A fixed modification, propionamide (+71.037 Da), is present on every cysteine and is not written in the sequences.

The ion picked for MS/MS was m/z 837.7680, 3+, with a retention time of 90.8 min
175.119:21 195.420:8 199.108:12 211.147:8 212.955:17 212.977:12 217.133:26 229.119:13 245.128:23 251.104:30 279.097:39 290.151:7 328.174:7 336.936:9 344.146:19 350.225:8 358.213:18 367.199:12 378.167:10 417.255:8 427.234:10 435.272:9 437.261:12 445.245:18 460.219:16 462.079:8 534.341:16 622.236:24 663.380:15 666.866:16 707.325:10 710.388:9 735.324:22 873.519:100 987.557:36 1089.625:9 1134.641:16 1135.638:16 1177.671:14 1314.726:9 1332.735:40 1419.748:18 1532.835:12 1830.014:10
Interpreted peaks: 175.12 y1 +R, 435.27 y3 +FI, 534.34 y4 +V, 663.38 y5 +E, 873.52 y7 +PL, 437.26 y7++, 987.56 y8 +N, 1134.64 y9 +F, 1332.74 y11 +PT, 666.87 y11++, 1419.75 y12 +S, 710.39 y12++, 1532.84 y13 +L, 279.10 b2 +N[Deamidated]Y, 378.17 b3 +V, 622.24 b5 +ED, 735.32 b6 +I, 1314.73 y11-H2O, 251.10 a2, 707.33 a6, 199.11 int PT, 217.13 int PF-CO, 229.12 int VE, 245.13 int PF, 344.15 int VED, 358.21 int IPF, 445.25 int PFLS, 460.22 int PTFN, 1135.64 y9 13C
Proposed peptide: N[Deamidated]YVEDIPFLSPTFNPLEVFIR
Estimated confidence: 0.95
Mods: deamidation on N1 | Formula: C120H175N25O34 | Calculated monoisotopic mass: 2510.2733 Da | Precursor error: +3.5 ppm | Intensity explained: 81% | Backbone bonds with an ion: 14 of 20 | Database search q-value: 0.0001 | Protein: Lysophosphatidic acid phosphatase type 6 (ACP6, A6H757) | Order not shown by the fragments: N1-Y2, E4-D5, P7-F8, P11-T12, P15-L16, F19-I20

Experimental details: Organism of origin: Bos taurus. Conditions of this sample: strain: German Holstein; material: kidney cortex and medulla; medium: total mixed ration, 15% crude protein. The peptides come from proteins digested with trypsin. The instrument used was Q Exactive HF.